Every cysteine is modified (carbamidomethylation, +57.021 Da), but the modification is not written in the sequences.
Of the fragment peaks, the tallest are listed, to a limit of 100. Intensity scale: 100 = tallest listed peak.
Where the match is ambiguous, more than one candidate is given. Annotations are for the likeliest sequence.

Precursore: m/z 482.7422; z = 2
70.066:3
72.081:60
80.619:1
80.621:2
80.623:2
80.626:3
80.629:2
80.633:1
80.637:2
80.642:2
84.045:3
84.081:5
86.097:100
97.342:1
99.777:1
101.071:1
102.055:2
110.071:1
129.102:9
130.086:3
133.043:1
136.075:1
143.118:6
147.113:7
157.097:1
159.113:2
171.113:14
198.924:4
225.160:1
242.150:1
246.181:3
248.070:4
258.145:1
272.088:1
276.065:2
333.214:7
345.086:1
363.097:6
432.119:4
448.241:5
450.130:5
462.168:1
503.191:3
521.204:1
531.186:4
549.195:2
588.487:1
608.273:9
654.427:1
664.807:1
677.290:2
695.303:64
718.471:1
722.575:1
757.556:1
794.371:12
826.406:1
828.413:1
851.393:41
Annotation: 86.097 L/I immonium, 695.303 y6, 72.081 V immonium, 851.393 y8, 171.113 b2, 794.371 y7, 608.273 y5, 129.102 y1-H2O, 333.214 y3, 147.113 y1, 363.097 internal SCD, 143.118 a2, 448.241 y4, 84.081 K-NH3 immonium, 450.130 internal SCDS, 248.070 internal SC, 130.086 y1-NH3, 246.181 y2, 677.290 y6-H2O, 276.065 internal CD, 345.086 internal SCD-H2O, 462.168 internal VSCD, 133.043 C(cam) immonium, 157.097 internal GV
Top hit: LGVSCDSVK
Chance of being right: 0.99
Modified residues: only the fixed ones; Chemical formula: C39H69N11O15S; Calculated mass: 963.4695 Da; Share of listed intensity explained: 85%; Bonds covered: 8 of 8; Protein match: Malate dehydrogenase (G4V7Z7); Protein positions: 171-179; Protein's organism: Schistosoma mansoni; Observed mass: 963.470 Da; Order not shown by the fragments: none

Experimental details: In terms of species, the sample is from Schistosoma mansoni. Recorded for this sample: material: esophageal fragment; time: adult, 45 days after mouse infection. The proteins had been digested by trypsin.